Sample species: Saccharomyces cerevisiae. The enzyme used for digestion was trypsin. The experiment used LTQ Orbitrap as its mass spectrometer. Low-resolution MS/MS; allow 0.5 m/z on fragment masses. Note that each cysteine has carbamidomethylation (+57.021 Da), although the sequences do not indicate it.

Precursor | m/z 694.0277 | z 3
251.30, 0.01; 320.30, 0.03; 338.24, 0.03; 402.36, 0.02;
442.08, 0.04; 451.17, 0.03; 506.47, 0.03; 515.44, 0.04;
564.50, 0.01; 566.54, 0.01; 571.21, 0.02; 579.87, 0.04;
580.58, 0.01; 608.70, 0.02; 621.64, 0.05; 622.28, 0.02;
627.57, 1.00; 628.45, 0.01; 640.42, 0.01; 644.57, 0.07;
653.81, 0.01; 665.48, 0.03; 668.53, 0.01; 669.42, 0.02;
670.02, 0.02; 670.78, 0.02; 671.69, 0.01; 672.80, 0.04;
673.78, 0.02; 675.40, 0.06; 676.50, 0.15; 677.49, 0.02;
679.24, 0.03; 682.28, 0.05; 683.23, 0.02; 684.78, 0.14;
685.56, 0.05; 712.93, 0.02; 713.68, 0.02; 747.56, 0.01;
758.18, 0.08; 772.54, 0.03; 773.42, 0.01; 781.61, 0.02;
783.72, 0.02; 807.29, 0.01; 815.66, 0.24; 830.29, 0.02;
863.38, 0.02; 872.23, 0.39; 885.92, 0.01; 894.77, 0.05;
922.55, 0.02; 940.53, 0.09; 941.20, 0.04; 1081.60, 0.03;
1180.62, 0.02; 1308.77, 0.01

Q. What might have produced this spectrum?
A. {"SLHLDNLEEEQKEIINR": 0.99}

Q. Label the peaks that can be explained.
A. 402.36 (y3), 772.54 (y6), 579.87 (y9^2), 758.18 (y12^2), 815.66 (y13^2), 872.23 (y14^2), 940.53 (y15^2), 627.57 (y15^3), 338.24 (b3), 922.55 (b8), 1180.62 (b10), 506.47 (y8-H2O^2), 320.30 (b3-H2O), 773.42 (y6 13C)

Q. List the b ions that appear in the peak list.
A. b3, b8 and b10.

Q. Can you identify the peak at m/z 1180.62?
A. The signal at m/z 1180.62 is annotated b10: the first 10 residues (SLHLDNLEEE), charge 1+.